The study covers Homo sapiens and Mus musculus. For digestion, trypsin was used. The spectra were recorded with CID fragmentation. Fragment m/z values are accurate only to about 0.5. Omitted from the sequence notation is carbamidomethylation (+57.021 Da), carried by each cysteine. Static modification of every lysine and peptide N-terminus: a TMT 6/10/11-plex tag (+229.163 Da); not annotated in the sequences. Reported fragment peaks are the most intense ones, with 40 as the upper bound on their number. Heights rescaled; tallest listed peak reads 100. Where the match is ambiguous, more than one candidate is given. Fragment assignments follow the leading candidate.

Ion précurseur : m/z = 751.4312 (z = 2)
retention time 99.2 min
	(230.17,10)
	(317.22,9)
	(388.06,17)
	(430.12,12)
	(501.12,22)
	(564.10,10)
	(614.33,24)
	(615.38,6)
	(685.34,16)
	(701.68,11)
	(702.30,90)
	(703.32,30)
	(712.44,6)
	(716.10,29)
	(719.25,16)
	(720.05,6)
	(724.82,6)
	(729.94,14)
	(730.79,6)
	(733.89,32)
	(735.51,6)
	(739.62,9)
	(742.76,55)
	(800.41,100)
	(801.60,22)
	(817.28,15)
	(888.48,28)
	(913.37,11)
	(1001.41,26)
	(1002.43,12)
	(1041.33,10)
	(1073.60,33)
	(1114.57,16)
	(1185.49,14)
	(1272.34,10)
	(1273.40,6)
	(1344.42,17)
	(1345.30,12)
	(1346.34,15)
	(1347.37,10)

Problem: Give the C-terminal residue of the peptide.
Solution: Arginine, symbol R.

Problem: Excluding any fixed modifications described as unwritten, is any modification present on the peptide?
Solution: No reportable modification.

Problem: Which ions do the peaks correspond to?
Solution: y6 = 702.30; y7 = 817.28; y8 = 888.48; y9 = 1001.41; y10 = 1114.57; y11 = 1185.49; b1 = 317.22; b2 = 388.06; b4 = 614.33; b5 = 685.34; b6 = 800.41; b7 = 913.37; y9++ or b3 = 501.12; prec-H2O++ = 742.76; b4 13C = 615.38; y6 13C = 703.32; b6 13C = 801.60; y9 13C = 1002.43

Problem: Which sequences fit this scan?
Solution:
  SALLADIQQGTR, confident

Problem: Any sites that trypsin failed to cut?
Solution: None present.